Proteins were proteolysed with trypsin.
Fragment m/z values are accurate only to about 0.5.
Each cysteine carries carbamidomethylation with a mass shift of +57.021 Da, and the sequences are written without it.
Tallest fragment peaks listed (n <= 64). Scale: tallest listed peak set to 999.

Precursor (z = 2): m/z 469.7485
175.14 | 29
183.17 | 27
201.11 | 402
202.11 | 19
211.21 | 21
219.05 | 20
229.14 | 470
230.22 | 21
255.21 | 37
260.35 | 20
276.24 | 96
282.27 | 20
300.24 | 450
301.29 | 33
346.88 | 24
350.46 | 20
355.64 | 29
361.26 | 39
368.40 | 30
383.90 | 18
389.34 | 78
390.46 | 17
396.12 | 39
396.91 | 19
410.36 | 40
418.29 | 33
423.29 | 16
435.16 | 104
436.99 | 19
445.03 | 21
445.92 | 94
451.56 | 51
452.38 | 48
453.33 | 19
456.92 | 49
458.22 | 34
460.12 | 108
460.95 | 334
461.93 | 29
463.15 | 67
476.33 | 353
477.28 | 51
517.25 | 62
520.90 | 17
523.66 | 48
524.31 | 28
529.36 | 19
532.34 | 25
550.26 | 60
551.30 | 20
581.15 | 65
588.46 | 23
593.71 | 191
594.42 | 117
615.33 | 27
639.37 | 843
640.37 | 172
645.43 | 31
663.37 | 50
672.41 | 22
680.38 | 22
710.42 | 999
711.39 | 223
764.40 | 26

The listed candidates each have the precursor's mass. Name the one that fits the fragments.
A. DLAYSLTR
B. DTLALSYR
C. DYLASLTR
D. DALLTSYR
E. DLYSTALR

The answer is A, DLAYSLTR. b and y ions matched: 13 for A, 3 for B, 8 for C, 4 for D and 7 for E.

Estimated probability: 99%
Assigned peaks: 175.14 -> y1, 201.11 -> a2, 211.21 -> b2-H2O, 229.14 -> b2, 276.24 -> y2, 282.27 -> b3-H2O, 300.24 -> b3, 389.34 -> y3, 390.46 -> y3 isotope, 435.16 -> a4, 458.22 -> y4-H2O, 460.95 -> p-H2O++, 476.33 -> y4, 477.28 -> y4 isotope, 532.34 -> b5-H2O, 550.26 -> b5, 551.30 -> b5 isotope, 639.37 -> y5, 640.37 -> y5 isotope, 645.43 -> b6-H2O, 663.37 -> b6, 710.42 -> y6, 711.39 -> y6 isotope, 764.40 -> b7